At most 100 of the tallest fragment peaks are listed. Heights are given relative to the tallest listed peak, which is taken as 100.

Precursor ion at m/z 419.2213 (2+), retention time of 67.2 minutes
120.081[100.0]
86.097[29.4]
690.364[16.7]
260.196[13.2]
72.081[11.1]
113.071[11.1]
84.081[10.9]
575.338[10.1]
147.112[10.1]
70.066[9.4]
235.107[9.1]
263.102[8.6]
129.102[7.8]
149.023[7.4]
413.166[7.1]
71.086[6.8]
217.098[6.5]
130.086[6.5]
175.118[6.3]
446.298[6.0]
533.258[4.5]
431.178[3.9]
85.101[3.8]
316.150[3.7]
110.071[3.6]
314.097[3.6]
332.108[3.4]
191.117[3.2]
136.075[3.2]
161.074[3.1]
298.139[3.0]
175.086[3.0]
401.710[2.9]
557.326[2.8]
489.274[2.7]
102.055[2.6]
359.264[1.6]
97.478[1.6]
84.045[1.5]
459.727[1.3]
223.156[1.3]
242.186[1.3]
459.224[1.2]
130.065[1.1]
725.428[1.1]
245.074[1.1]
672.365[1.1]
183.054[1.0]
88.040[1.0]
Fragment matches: 147.112 is y1 | 260.196 is y2 | 359.264 is y3 | 446.298 is y4 | 575.338 is y5 | 690.364 is y6 | 263.102 is b2 | 129.102 is y1-18 | 130.086 is y1-17 | 242.186 is y2-18 | 557.326 is y5-18 | 235.107 is a2 | 245.074 is internal DE | 298.139 is internal ESV-18 | 314.097 is internal DES-18 | 316.150 is internal ESV | 332.108 is internal DES | 431.178 is internal DESV | 72.081 is immonium V | 84.045 is immonium E-18 | 84.081 is immonium K-17 | 86.097 is immonium L/I | 88.040 is immonium D | 102.055 is immonium E | 120.081 is immonium F
Call: FDESVLK, probability 99%
Mods: none; Error: +0.1 ppm; Bonds covered: 6 of 6; Measured neutral mass: 836.428 Da; Residues the ladder does not order: none

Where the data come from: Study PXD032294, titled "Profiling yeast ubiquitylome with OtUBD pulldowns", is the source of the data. The analysed material came from Saccharomyces cerevisiae. Conditions of this sample: material: whole cell lysate, affinity pulldown eluate; medium: YPD; time: mid-exponential phase. For digestion, trypsin was used. Instrument used: Q Exactive.